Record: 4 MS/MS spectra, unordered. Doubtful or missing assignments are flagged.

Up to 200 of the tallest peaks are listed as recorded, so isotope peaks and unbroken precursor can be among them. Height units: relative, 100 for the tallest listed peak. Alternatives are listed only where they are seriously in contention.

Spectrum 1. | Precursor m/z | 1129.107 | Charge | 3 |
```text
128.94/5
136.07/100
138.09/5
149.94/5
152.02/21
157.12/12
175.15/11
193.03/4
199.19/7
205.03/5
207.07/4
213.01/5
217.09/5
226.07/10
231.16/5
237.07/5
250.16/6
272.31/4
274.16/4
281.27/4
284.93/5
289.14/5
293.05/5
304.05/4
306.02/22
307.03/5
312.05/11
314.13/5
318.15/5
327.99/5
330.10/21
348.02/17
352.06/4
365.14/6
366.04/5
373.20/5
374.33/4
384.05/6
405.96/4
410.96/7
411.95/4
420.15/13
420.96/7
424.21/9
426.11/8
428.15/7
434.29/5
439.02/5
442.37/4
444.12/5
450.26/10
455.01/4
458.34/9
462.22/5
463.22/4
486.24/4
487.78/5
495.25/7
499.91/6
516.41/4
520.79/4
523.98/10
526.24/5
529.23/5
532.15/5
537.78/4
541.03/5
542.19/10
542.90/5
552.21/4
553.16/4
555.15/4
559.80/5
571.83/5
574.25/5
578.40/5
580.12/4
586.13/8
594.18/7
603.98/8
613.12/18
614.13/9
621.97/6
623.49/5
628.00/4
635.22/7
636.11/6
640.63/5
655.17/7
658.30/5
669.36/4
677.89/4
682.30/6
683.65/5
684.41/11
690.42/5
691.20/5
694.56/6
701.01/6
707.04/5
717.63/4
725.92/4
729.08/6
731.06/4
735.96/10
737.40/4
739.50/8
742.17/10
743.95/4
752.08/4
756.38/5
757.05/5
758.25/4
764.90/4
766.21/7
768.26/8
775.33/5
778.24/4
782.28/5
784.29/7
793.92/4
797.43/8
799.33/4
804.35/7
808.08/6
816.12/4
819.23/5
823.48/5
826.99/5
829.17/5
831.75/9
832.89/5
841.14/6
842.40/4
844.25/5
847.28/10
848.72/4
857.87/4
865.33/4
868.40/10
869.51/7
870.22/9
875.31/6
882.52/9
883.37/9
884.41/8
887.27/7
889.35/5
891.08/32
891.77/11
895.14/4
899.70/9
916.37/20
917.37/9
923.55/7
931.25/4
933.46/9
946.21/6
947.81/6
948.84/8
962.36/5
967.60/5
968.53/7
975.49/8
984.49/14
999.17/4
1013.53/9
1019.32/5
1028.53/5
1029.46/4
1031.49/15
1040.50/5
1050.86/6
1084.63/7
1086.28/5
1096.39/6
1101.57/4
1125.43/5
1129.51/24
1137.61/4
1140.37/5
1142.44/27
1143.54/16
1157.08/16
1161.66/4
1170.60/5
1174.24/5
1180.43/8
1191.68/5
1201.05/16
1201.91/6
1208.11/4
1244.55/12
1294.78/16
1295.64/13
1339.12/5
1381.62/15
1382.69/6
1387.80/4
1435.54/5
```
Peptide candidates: not identified

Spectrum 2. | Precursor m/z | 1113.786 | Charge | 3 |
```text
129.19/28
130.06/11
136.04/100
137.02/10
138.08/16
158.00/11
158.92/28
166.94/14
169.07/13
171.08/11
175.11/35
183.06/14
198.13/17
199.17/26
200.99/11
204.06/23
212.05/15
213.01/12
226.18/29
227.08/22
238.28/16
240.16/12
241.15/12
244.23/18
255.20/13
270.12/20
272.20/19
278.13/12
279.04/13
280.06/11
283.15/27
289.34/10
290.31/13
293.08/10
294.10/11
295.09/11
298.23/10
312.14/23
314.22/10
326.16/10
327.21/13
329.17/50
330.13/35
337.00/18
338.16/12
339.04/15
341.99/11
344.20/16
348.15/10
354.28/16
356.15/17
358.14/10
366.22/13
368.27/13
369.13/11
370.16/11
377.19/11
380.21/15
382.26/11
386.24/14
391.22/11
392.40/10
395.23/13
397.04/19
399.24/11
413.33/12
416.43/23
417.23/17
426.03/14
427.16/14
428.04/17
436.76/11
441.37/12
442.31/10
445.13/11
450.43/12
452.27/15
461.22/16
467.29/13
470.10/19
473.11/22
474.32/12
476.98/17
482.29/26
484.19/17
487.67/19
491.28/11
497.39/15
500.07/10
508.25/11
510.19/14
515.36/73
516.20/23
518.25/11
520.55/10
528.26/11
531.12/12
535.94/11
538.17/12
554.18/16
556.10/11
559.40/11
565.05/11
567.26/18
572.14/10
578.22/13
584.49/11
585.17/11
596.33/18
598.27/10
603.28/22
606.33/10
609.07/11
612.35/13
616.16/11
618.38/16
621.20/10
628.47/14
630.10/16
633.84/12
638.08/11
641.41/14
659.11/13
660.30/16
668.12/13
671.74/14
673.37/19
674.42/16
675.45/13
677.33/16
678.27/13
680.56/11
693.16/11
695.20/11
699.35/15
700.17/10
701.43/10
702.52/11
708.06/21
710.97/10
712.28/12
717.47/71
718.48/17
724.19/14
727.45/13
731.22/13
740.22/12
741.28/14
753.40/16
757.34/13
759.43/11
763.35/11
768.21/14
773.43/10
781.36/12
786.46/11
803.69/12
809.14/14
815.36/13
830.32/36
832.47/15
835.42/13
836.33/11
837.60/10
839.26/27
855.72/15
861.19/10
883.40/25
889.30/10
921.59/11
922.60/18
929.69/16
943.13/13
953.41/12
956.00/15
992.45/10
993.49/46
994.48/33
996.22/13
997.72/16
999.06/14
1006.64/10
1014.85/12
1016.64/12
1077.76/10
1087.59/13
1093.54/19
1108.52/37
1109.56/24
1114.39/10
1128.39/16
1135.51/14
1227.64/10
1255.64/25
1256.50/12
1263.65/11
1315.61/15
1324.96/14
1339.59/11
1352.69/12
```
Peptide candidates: unknown

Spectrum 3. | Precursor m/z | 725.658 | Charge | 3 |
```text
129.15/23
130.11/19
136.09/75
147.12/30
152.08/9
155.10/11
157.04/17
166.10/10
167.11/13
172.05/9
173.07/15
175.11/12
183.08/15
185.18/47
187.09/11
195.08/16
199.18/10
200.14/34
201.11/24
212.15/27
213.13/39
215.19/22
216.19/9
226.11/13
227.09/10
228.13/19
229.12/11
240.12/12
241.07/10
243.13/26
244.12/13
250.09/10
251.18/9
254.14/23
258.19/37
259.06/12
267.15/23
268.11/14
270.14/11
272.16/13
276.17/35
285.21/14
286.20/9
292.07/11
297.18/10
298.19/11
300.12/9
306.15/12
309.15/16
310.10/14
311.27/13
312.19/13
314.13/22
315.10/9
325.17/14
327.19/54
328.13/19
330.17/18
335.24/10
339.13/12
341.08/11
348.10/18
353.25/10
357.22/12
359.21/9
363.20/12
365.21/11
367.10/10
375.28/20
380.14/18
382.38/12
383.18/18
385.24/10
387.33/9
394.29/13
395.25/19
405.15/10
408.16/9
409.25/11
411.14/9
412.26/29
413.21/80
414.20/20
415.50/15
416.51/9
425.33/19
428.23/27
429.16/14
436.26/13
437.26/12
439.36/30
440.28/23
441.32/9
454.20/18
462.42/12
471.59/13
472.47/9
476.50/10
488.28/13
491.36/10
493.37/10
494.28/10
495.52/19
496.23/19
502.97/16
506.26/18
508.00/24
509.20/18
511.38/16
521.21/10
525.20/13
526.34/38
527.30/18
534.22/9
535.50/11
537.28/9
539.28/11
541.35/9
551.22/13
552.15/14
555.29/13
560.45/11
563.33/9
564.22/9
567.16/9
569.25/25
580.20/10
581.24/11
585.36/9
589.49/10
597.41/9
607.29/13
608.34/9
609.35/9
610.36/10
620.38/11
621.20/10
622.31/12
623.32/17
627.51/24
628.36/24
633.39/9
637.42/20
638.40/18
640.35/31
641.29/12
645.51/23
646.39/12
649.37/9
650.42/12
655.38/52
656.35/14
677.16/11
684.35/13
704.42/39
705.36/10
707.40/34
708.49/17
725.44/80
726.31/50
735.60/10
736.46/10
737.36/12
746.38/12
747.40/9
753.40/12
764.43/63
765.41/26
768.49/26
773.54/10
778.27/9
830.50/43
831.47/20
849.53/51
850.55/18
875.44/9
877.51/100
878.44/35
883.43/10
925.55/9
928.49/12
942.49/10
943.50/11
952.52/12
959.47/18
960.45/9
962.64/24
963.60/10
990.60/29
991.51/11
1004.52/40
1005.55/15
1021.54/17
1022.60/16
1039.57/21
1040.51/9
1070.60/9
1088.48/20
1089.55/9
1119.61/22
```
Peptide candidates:
- DPNIEALNGNSS[+79.9663]DIEIHEK: uncertain, 60%
- DPNIEALNGNS[+79.9663]SDIEIHEK: uncertain, 40%
Positional isomers that this scan does not fully resolve.
Source protein: Fasciculation and elongation protein zeta-1 (Fez1, Q8K0X8)
Assigned peaks, taking the likeliest candidate:
413.21: y3
327.19: b3
655.38: y5
185.18: a2
213.13: b2
704.42: b13²⁺
526.34: y4
276.17: y2
640.35: b6
147.12: y1
768.49: y6
569.25: b5 or y9²⁺
414.20: y3+i
527.30: y4+i
656.35: y5+i
641.29: b6+i
952.52: y8-H3PO4
753.40: b7
883.43: y7

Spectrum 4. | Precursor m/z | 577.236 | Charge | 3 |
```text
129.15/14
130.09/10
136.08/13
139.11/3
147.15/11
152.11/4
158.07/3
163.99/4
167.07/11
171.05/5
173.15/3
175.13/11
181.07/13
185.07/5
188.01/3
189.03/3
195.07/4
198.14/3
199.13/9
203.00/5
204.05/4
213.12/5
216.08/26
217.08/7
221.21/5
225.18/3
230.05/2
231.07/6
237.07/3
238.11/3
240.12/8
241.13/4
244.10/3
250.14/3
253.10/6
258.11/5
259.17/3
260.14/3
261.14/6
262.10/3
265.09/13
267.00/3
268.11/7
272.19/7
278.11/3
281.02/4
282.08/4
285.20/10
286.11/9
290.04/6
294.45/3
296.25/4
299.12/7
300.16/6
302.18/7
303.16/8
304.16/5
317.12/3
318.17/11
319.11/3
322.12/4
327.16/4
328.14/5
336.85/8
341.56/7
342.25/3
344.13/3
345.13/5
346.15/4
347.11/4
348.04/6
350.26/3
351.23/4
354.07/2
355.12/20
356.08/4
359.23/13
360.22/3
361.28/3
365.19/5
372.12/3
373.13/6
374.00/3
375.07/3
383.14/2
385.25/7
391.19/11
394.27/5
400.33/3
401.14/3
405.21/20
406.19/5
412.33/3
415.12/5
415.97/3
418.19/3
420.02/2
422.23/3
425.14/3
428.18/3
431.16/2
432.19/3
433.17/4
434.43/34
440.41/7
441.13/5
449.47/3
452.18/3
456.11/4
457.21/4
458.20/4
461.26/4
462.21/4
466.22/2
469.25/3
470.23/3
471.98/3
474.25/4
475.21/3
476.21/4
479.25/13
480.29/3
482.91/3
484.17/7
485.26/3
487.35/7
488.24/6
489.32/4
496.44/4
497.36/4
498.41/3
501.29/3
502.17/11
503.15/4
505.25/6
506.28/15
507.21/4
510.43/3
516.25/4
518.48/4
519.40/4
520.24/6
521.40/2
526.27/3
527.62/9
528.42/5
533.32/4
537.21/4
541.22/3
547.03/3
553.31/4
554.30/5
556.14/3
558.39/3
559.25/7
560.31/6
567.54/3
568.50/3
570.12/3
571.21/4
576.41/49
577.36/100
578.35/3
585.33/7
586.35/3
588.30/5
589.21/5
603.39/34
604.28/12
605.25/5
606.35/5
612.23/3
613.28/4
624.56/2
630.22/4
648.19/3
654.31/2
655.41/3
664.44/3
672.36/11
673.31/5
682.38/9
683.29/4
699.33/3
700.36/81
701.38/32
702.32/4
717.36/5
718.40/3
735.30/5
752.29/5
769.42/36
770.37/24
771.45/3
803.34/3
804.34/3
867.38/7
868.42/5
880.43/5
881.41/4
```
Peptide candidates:
- SQSSDTEQPS[+79.9663]PTSGGGK: secure, 99%
Source protein: Eukaryotic translation initiation factor 4B (Eif4b, Q8BGD9)
Assigned peaks:
769.42: y9-H3PO4
434.43: y9²⁺
603.39: y7
216.08: b2
405.21: y5
506.28: y6
129.15: y1-H2O
604.28: y7+i
318.17: y4
147.15: y1
672.36: y8-H3PO4
285.20: b3-H2O
199.13: b2-NH3
303.16: b3
336.85: y8-H3PO4²⁺
867.38: y9
585.33: y7-H2O
302.18: y7²⁺
385.25: y9-H3PO4²⁺
261.14: y3
505.25: b5
406.19: y5+i
673.31: y8-H3PO4+i
868.42: y9+i
507.21: y6+i

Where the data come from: Sample organism: Mus musculus. Mass spectrometer used: Orbitrap Fusion Lumos. Fragments were measured at unit resolution, so match them within 0.5 m/z.